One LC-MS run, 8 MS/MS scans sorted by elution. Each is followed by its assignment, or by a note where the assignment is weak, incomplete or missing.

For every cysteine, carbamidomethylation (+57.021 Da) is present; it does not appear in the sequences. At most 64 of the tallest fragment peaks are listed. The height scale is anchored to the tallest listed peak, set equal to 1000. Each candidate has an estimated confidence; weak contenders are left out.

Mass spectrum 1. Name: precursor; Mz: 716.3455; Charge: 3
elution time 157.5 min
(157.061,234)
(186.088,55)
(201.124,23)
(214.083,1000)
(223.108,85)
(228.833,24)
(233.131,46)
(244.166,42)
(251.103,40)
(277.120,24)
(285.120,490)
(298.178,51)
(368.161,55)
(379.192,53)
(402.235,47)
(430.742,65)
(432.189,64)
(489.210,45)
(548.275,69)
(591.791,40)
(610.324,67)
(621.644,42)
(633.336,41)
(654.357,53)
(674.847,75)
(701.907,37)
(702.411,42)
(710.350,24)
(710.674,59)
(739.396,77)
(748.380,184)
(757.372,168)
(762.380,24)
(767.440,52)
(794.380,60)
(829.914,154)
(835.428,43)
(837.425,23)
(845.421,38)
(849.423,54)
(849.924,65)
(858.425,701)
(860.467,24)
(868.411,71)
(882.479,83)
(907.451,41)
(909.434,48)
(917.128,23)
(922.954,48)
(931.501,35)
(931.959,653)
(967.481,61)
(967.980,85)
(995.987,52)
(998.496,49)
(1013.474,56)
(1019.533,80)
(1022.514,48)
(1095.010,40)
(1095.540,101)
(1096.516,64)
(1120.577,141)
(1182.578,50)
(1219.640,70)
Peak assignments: 157.061 [b2+] | 186.088 [a3+] | 201.124 [internal VT] | 214.083 [b3+] | 223.108 [internal YS-CO] | 251.103 [internal YS] | 277.120 [internal FE] | 285.120 [b4+] | 368.161 [internal FGY] | 432.189 [b5+] | 489.210 [b6+] | 610.324 [y10++] | 654.357 [y5+] | 674.847 [y11++] | 710.674 [parent-NH3+++] | 748.380 [y12++] | 767.440 [y6+] | 829.914 [y13++] | 849.423 [y14-H2O++] | 849.924 [y14-H2O++ M+1] | 858.425 [y14++] | 922.954 [y15-H2O++] | 931.959 [y15++] | 967.481 [y16++] | 967.980 [y16++ M+1] | 995.987 [y17++] | 1019.533 [y8+] | 1120.577 [y9+] | 1219.640 [y10+]
Best match: [+27.9949]-GAGAFGYFEVTHDITRYSK, probability 0.90
Theoretical neutral mass: 2146.0120 Da
Precursor error: +1.3 ppm
Bond coverage: 12 of 18

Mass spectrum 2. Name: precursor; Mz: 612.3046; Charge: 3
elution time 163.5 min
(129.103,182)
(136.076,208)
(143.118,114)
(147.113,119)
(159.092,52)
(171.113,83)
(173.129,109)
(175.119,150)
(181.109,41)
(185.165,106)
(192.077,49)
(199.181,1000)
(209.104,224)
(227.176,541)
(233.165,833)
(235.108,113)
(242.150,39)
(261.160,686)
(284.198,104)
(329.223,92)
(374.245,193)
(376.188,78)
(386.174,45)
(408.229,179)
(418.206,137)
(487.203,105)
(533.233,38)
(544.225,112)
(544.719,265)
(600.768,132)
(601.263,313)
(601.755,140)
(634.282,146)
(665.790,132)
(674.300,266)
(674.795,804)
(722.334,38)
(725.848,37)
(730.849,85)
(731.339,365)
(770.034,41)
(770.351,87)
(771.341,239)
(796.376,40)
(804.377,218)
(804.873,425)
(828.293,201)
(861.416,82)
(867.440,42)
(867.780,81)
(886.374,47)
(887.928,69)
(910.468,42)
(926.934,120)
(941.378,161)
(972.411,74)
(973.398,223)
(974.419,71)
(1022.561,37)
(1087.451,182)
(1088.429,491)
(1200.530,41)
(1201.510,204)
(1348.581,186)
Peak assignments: 175.119 [y1+] | 199.181 [a2+] | 227.176 [b2+] | 233.165 [internal LF-CO] | 261.160 [internal LF] | 374.245 [b3+] | 376.188 [internal FID] | 386.174 [y6++] | 408.229 [internal FIF] | 418.206 [y3+] | 487.203 [y8++] | 533.233 [y4+] | 544.719 [y9++] | 601.263 [y10++] | 634.282 [y5+] | 665.790 [y11-H2O++] | 674.795 [y11++] | 722.334 [y12-H2O++] | 731.339 [y12++] | 771.341 [y6+] | 804.873 [y13++] | 861.416 [y14++] | 886.374 [y7+] | 973.398 [y8+] | 1088.429 [y9+] | 1201.510 [y10+] | 1348.581 [y11+]
Best match: ILFIFIDSDHTDNQ[+0.9840]R, probability 0.85 or ILFIFIDSDHTDN[+0.9840]QR, probability 0.10
Theoretical neutral mass: 1833.8897 Da
Precursor error: +1.2 ppm
Bond coverage: 13 of 14

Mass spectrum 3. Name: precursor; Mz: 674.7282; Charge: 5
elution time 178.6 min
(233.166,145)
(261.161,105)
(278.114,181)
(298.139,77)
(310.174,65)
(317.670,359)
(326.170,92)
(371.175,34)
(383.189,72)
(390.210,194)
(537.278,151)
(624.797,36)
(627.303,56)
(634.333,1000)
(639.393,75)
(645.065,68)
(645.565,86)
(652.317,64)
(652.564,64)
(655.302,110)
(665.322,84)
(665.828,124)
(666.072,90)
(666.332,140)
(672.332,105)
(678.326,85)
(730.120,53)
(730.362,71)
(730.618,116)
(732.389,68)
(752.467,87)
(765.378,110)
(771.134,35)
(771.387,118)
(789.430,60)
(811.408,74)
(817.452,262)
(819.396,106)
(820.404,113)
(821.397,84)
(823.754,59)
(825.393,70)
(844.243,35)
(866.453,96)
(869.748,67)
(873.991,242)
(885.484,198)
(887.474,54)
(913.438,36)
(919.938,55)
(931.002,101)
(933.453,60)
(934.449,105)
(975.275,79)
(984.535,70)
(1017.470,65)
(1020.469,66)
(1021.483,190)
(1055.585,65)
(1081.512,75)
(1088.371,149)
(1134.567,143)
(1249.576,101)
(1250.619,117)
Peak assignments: 298.139 [internal PEA] | 317.670 [y6++] | 371.175 [b3+] | 383.189 [y7++] | 390.210 [y4+] | 537.278 [y5+] | 634.333 [y6+] | 655.302 [b5+] | 678.326 [b17+++] | 765.378 [y7+] | 825.393 [b14++]
Best match: PLCFHPEHFLDAQGHFVKPEAFMPFSAGR, probability 0.90
Theoretical neutral mass: 3368.6012 Da
Precursor error: +1.0 ppm
Bond coverage: 8 of 28

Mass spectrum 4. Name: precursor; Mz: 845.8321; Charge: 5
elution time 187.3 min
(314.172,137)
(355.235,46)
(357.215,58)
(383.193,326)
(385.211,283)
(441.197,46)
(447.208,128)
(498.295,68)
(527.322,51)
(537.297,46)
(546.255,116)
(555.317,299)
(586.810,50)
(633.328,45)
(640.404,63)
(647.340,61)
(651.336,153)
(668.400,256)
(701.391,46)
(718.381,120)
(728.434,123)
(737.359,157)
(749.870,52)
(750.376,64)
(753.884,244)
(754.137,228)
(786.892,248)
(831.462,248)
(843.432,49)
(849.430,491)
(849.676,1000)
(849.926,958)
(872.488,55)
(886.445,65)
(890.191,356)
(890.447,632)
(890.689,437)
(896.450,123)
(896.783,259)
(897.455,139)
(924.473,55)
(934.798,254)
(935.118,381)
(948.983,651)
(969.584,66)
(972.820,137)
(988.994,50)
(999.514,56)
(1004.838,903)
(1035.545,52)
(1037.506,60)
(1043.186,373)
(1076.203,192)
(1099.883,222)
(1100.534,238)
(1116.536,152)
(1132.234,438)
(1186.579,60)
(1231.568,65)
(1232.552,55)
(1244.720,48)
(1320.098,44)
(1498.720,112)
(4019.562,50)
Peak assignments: 314.172 [internal IAE] | 357.215 [y3-NH3+] | 383.193 [internal PAVD] | 385.211 [b4+] | 441.197 [internal DPLD] | 498.295 [b5+] | 527.322 [a6+] | 537.297 [b6-H2O+] | 555.317 [b6+] | 586.810 [y10++] | 640.404 [a7+] | 651.336 [y11++] | 668.400 [b7+] | 737.359 [y13++] | 786.892 [y14++] | 831.462 [b8+] | 843.432 [y15++] | 872.488 [y8+] | 896.450 [y24+++] | 896.783 [y24+++ M+1] | 934.798 [y25+++] | 948.983 [y17++] | 1004.838 [y27+++] | 1035.545 [y9+] | 1043.186 [y28+++] | 1076.203 [y29+++] | 1099.883 [y30+++] | 1132.234 [y31+++] | 1186.579 [y32+++]
Best match: AIAELGIYPAVDPLDSTSRIMDPNIVGN[+0.9840]EHYDVARGVQK, probability 0.95
Theoretical neutral mass: 4224.1161 Da
Precursor error: +1.9 ppm
Bond coverage: 19 of 38

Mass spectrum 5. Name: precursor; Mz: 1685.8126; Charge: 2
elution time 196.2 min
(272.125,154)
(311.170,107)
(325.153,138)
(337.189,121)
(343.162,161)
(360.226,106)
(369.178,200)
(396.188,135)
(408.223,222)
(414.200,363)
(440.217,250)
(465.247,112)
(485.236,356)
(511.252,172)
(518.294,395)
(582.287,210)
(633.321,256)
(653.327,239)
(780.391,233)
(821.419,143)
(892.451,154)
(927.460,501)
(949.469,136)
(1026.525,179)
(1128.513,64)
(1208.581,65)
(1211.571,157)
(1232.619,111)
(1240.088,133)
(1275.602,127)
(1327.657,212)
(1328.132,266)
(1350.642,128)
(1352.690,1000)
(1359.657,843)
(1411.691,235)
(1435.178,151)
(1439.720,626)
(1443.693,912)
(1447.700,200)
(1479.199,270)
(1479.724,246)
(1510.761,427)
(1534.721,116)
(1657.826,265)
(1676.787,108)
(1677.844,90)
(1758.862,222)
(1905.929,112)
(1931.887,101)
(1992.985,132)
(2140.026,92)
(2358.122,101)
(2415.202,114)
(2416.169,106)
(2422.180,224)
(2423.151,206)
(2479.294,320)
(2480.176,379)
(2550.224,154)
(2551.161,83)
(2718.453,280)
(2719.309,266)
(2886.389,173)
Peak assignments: 272.125 [b3+] | 311.170 [internal AAAP] | 325.153 [b4-H2O+] | 337.189 [internal APAP] | 343.162 [b4+] | 360.226 [y3+] | 396.188 [b5-H2O+] | 408.223 [internal PAPAA] | 414.200 [b5+] | 465.247 [internal PAPAAG] | 485.236 [b6+] | 518.294 [y5+] | 582.287 [b7+] | 633.321 [y6+] | 653.327 [b8+] | 780.391 [y7+] | 821.419 [b10+] | 892.451 [b11+] | 927.460 [y8+] | 949.469 [b12+] | 1026.525 [y9+] | 1211.571 [y22++] | 1240.088 [y23++] | 1275.602 [y24++] | 1327.657 [y26-CH4SO++] | 1350.642 [y26-H2O++] | 1352.690 [y12+] | 1359.657 [y26++] | 1411.691 [y28-CH4SO++] | 1435.178 [y28-NH3++] | 1439.720 [y13+] | 1443.693 [y28++] | 1479.199 [y29++] | 1510.761 [y14+] | 1657.826 [y15+] | 1676.787 [parent-H2O++] | 1758.862 [y16+] | 1905.929 [y17+] | 1931.887 [b21+] | 1992.985 [y18+] | 2140.026 [y19+] | 2550.224 [y24+] | 2886.389 [y28+]
Best match: AEAAAAPAPAAGPGQM[+15.9949]SFTFASPTQVFFDSANVK, probability 0.60 or AEAAAAPAPAAGP[+15.9949]GQMSFTFASPTQVFFDSANVK, probability 0.40

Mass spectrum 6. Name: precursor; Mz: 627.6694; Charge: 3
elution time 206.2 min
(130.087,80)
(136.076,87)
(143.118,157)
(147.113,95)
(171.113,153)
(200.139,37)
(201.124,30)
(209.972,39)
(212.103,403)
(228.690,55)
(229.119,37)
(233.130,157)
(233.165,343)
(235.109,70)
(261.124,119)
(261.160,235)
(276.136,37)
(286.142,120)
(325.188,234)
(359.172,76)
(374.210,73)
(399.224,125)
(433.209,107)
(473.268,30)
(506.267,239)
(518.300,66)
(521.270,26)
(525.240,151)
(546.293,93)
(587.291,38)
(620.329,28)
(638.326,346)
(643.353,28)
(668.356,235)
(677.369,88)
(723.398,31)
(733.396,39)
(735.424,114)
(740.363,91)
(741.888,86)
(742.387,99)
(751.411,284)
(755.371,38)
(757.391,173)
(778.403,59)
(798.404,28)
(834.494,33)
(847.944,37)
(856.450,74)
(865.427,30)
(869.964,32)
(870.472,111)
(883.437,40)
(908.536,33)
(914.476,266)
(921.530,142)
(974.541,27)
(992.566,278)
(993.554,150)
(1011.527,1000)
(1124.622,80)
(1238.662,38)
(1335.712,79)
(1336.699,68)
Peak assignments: 130.087 [y1-NH3+] | 136.076 [imm. Y] | 143.118 [a2+] | 147.113 [y1+] | 171.113 [b2+] | 201.124 [internal LD-CO] | 212.103 [internal PN] | 229.119 [internal LD] | 233.130 [internal PY-CO] | 261.124 [internal PY] | 286.142 [internal GLD] | 325.188 [internal PNL] | 359.172 [internal FPN] | 374.210 [internal LPY] | 399.224 [b4+] | 433.209 [internal GLDF] | 506.267 [y9++] | 518.300 [a5+] | 525.240 [y5+] | 546.293 [b5+] | 638.326 [y6+] | 643.353 [b6+] | 668.356 [y12++] | 733.396 [y7-H2O+] | 740.363 [b7-NH3+] | 741.888 [y13++] | 742.387 [y13++ M+1] | 751.411 [y7+] | 757.391 [b7+] | 870.472 [b8+] | 914.476 [y8+] | 1011.527 [y9+] | 1124.622 [y10+] | 1238.662 [y11+] | 1335.712 [y12+]
Best match: LGLDFPNLPYLID[-18.0106]GSHK, probability 0.65 or LGLDFPNLPYLIDGS[-18.0106]HK, probability 0.25 or none of these, probability 0.10

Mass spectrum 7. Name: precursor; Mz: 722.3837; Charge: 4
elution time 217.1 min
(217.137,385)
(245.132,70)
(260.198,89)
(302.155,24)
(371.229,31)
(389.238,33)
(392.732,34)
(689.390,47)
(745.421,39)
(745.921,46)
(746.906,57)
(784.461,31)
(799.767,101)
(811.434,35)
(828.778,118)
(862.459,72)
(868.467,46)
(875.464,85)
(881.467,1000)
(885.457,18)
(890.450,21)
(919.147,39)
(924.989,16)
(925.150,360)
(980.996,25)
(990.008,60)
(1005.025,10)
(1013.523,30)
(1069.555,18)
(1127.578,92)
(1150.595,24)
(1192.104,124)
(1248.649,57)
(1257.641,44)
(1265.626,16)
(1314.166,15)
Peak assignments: 217.137 [a2+] | 245.132 [b2+] | 260.198 [y2+] | 302.155 [b3+] | 371.229 [y3-H2O+] | 389.238 [y3+] | 689.390 [y12++] | 746.906 [y13++] | 799.767 [y21+++] | 811.434 [y14++] | 828.778 [y22+++] | 862.459 [y23+++] | 881.467 [y24+++] | 924.989 [y16++] | 925.150 [y25+++] | 1248.649 [b12-NH3+] | 1314.166 [b24++]
Best match: IMGTSPLQID[-18.0106]RAEDRSIFSAVLDELK, probability 0.45 or IMGTS[-18.0106]PLQIDRAEDRSIFSAVLDELK, probability 0.15 or IMGT[-18.0106]SPLQIDRAEDRSIFSAVLDELK, probability 0.15 or none of these, probability 0.25

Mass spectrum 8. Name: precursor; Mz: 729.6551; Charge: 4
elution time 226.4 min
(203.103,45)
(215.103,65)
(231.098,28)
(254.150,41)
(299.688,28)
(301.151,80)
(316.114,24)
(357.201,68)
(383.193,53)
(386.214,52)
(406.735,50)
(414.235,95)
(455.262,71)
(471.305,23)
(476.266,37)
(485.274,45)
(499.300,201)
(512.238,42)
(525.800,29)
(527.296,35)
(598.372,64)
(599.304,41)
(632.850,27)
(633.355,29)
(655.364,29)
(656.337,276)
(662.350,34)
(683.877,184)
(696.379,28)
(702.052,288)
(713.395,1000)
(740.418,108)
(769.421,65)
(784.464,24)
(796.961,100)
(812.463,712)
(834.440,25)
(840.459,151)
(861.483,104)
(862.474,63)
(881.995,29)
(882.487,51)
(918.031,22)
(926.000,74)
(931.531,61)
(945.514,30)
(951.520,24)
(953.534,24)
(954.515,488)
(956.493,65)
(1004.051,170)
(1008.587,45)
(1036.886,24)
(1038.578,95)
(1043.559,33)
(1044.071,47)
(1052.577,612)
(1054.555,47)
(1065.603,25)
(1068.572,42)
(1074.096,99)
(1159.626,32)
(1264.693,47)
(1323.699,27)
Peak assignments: 215.103 [internal VD] | 254.150 [internal PVG] | 299.688 [b6++] | 301.151 [y3+] | 316.114 [internal GEE] | 357.201 [b7++] | 383.193 [internal PVGE] | 386.214 [b4+] | 406.735 [b8++] | 414.235 [y4+] | 455.262 [b9++] | 471.305 [a5+] | 485.274 [y5+] | 499.300 [b5+] | 512.238 [internal PVGEE] | 598.372 [b6+] | 655.364 [y13++] | 656.337 [y7+] | 662.350 [b13++] | 683.877 [y14++] | 702.052 [y21+++] | 713.395 [b7+] | 740.418 [y15++] | 769.421 [y8+] | 784.464 [a8+] | 796.961 [y16++] | 812.463 [b8+] | 840.459 [y9+] | 861.483 [y17++] | 881.995 [b17++] | 926.000 [y18++] | 931.531 [b18++] | 945.514 [y19-H2O++] | 954.515 [y19++] | 1004.051 [y20++] | 1008.587 [b10+] | 1038.578 [b20++] | 1044.071 [y21-NH3++] | 1052.577 [y21++] | 1054.555 [y11+] | 1065.603 [b11+] | 1074.096 [b21++] | 1159.626 [y23++] | 1323.699 [b13+]
Best match: RTGAIVDVPVGEELLGRVVDALGNAID[-18.0106]GK, probability 0.85 or none of these, probability 0.15
Theoretical neutral mass: 2914.5876 Da
Precursor error: +1.3 ppm
Bond coverage: 21 of 28

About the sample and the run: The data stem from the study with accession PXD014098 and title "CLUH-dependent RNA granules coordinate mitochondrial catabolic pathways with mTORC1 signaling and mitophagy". Taxonomy: Mus musculus. Proteins were cut into peptides with trypsin. Precursors were fragmented using HCD; instrument: Q Exactive.